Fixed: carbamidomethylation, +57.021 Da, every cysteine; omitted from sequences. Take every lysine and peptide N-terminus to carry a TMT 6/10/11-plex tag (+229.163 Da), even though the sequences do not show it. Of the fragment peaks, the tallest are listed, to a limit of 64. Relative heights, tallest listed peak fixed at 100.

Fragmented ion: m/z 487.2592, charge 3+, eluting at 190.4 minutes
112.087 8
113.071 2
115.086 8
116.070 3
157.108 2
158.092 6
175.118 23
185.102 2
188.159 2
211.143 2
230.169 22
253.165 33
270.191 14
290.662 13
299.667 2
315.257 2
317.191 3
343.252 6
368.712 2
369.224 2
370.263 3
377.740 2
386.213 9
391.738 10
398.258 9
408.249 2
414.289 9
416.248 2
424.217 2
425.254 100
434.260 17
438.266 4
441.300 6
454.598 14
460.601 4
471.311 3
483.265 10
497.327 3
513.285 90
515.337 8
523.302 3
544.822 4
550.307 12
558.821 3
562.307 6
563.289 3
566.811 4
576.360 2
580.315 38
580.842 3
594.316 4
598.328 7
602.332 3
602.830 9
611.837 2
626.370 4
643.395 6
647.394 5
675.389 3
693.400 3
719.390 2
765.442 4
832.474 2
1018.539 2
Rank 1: PADLRPPS[Phospho]AAR
Confidence: 0.99
Other contenders: -
Chemical formula: C57[13C]4H104N18[15N]O20P; Calculated mass: 1458.7547 Da; Precursor mass error: +0.7 ppm; Backbone bonds with an ion: 6 of 10; Protein match: Guanylate kinase 1 (CHLRE_08g377350v5, A0A2K3DHS7); Protein's organism: Chlamydomonas reinhardtii; Order taken from the database: P1-A2, P6-S8
Matched peaks: 112.087 = imm R-NH3, 157.108 = y(1)-H2O, 158.092 = y(1)-NH3, 175.118 = y(1), 230.169 = whole tag, 270.191 = LR internal, 290.662 = y(6)-H3PO4²⁺, 317.191 = y(3), 368.712 = y(7)-H3PO4²⁺, 370.263 = a(2), 386.213 = y(4)-H3PO4, 391.738 = b(5)²⁺, 398.258 = b(2), 425.254 = y(8)-H3PO4²⁺, 454.598 = precursor-H3PO4³⁺, 483.265 = y(5)-H3PO4, 513.285 = b(3), 523.302 = b(8)-H3PO4²⁺, 558.821 = b(9)-H3PO4²⁺, 563.289 = b(8)-H2O²⁺, 580.315 = y(6)-H3PO4, 626.370 = b(4), 765.442 = b(5)-NH3

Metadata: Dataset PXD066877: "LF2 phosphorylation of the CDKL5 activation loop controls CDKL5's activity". Organism: Chlamydomonas reinhardtii. The sample: method: TMT 6-plex, Q Exactive Plus. The proteins underwent trypsin digestion. Fragmentation was done with HCD.